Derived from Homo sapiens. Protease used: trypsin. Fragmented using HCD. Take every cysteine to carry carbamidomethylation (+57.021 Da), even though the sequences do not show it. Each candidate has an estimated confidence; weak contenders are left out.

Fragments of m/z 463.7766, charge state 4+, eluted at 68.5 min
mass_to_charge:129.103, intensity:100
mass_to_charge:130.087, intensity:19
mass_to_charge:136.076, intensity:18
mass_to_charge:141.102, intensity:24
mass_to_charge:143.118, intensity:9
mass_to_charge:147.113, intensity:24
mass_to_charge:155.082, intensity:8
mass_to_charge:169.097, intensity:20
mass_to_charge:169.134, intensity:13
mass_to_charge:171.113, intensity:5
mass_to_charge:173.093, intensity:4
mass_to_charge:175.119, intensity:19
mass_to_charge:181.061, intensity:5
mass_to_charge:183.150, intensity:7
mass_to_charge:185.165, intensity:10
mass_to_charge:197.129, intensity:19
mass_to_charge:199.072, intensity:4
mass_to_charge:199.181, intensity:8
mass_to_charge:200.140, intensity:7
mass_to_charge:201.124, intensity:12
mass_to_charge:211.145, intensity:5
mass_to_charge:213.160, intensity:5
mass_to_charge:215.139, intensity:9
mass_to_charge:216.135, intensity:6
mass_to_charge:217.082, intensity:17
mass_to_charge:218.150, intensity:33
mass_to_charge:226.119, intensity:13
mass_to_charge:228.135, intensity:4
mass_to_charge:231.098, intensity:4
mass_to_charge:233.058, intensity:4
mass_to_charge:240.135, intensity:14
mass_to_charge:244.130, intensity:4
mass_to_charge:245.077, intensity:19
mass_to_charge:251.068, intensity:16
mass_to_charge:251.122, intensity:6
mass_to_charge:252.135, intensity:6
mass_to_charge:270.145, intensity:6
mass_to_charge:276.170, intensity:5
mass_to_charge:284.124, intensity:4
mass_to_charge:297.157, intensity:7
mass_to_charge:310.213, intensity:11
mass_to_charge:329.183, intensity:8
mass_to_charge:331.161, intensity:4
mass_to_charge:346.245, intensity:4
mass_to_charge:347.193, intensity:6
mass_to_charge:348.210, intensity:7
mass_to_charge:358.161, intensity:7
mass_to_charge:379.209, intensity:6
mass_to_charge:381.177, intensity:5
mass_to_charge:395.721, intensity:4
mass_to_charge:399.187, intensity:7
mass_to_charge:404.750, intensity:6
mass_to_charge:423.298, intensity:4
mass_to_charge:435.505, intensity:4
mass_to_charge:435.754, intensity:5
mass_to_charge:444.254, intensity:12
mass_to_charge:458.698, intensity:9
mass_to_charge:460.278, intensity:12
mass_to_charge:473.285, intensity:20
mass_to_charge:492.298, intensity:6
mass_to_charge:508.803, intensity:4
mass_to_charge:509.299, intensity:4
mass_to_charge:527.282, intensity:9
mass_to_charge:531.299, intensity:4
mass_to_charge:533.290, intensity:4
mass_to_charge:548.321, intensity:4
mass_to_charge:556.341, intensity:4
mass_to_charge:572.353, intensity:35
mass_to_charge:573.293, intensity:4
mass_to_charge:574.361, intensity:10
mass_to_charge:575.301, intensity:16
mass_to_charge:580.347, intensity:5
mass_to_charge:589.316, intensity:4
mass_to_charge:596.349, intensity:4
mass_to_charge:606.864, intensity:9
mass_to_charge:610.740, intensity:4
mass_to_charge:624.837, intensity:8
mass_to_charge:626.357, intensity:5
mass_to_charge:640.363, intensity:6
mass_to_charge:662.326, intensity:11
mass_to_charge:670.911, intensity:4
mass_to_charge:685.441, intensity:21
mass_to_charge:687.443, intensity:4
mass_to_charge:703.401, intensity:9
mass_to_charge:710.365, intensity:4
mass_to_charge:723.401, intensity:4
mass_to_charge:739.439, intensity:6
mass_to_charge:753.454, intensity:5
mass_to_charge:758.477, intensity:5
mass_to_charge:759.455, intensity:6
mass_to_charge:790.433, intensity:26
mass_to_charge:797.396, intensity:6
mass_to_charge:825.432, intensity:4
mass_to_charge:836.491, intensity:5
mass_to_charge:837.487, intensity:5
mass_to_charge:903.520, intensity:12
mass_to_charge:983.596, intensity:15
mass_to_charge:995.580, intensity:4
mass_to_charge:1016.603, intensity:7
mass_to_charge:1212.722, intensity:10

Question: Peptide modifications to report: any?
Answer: Modifications to report: none.

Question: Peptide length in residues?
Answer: Residues: 17.

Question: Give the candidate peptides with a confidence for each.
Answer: LPATEKPVLLSKDIEAK (prob. 99%)

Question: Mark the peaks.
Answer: 147.113: y1; 218.150: y2; 347.193: y3; 460.278: y4; 575.301: y5; 703.401: y6; 790.433: y7; 395.721: y7^2; 903.520: y8; 1016.603: y9; 508.803: y9^2; 1212.722: y11; 606.864: y11^2; 670.911: y12^2; 435.505: y16^4; 211.145: b2; 640.363: b6; 836.491: b8; 753.454: b14^2; 129.103: y1-H2O; 130.087: y1-NH3; 200.140: y2-H2O; 201.124: y2-NH3; 329.183: y3-H2O; 183.150: a2; 252.135: internal PAT-H2O; 270.145: internal PAT; 310.213: internal PVL; 331.161: internal SKD; 358.161: internal DIE; 399.187: internal PATE; 423.298: internal PVLL; 527.282: internal PATEK; 435.754: y16^4 13C; 837.487: b8 13C